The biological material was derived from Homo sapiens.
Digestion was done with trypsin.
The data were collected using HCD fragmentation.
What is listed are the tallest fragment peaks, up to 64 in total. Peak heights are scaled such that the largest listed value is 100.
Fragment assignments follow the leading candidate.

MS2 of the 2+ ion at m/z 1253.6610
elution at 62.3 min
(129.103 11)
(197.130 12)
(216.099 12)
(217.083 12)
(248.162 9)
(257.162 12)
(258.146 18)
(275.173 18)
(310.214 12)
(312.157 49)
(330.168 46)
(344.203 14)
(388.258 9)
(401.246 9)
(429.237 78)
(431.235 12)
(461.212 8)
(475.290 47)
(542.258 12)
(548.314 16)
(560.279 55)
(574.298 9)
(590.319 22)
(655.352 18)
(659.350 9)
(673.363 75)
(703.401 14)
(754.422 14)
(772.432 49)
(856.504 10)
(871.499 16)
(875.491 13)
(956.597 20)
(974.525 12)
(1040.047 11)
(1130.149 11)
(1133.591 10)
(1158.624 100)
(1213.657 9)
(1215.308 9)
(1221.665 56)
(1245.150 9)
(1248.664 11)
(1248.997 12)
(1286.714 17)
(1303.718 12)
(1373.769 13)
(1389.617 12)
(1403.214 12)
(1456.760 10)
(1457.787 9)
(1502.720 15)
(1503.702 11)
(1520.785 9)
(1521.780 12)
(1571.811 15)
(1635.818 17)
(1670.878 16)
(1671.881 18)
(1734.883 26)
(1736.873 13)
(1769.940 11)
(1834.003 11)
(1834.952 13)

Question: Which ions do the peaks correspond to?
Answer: 275.173: y2 +QK | 388.258: y3 +L | 475.290: y4 +S | 590.319: y5 +D | 703.401: y6 +L | 875.491: y8 +TA | 1158.624: y10 +PW | 1286.714: y11 +K | 1520.785: y13 +M(+15.99)S | 1635.818: y14 +D | 1734.883: y15 +V | 217.083: b2 +DT | 330.168: b3 +L | 429.237: b4 +V | 560.279: b5 +M | 673.363: b6 +L | 772.432: b7 +V | 871.499: b8 +V | 129.103: y1-H2O | 257.162: y2-H2O | 258.146: y2-NH3 | 1571.811: y14-CH4SO | 1670.878: y15-CH4SO | 312.157: b3-H2O | 655.352: b6-H2O | 754.422: b7-H2O | 1221.665: parent-CH4SO^2+ | 1245.150: parent-NH3^2+ | 344.203: internal LVM | 461.212: internal VVDM(+15.99) | 1521.780: y13 isotope | 1671.881: y15-CH4SO isotope

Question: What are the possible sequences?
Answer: DTLVMLVVDM(+15.99)SKPWTALDSLQK (confidence 99%)

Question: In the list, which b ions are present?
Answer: b2, b3, b4, b5, b6, b7 and b8.